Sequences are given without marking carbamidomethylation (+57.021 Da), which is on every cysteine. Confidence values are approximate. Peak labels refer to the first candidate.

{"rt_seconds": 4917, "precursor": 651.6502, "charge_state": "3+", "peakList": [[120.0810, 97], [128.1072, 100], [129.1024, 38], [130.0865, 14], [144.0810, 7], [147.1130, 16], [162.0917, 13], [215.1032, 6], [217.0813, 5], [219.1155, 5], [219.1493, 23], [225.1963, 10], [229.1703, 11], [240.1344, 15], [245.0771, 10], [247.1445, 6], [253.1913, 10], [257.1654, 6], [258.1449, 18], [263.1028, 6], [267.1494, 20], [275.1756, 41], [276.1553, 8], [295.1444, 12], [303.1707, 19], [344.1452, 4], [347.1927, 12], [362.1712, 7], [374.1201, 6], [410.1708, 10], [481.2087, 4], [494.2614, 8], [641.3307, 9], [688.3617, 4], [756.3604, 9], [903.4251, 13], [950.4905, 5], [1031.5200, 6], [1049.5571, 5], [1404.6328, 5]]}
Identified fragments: 147.1130 y1+ +K | 276.1553 y2+ +E | 347.1927 y3+ +A | 494.2614 y4+ +F | 641.3307 y5+ +F | 756.3604 y6+ +D | 903.4251 y7+ +F | 1031.5200 y8+ +K | 1404.6328 y11+ +DEE | 303.1707 b2+ +(ac)-LF | 129.1024 y1-H2O+ | 130.0865 y1-NH3+ | 258.1449 y2-H2O+ | 128.1072 a1+ | 275.1756 a2+ | 215.1032 int VD | 217.0813 int DE-CO | 219.1493 int FV-CO | 245.0771 int DE | 247.1445 int FV | 263.1028 int FD | 267.1494 int FF-CO | 295.1444 int FF | 344.1452 int VDE | 362.1712 int FVD | 374.1201 int DEE | 410.1708 int FDF | 481.2087 int DFFA | 120.0810 Imm-F
Hits:
  (ac)-LFFVDEEKFDFFAEK, high
PTMs: acetylation on the N-terminus | Elemental formula: C96H129N17O27 | Monoisotopic mass: 1951.9244 Da | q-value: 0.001 | From protein: Long-chain-fatty-acid--CoA ligase, putative (TDE_0942, Q73P57) | Location: 128-142 | Organism: Treponema denticola | Observed mass: 1951.929 Da

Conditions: Derived from Treponema denticola ATCC 35405. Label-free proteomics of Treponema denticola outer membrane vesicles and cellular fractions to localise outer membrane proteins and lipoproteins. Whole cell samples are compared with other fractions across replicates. Sample conditions: strain: ATCC 35405. Peptides were produced with trypsin as the protease. Fragmentation was carried out by HCD, with Q Exactive as the instrument.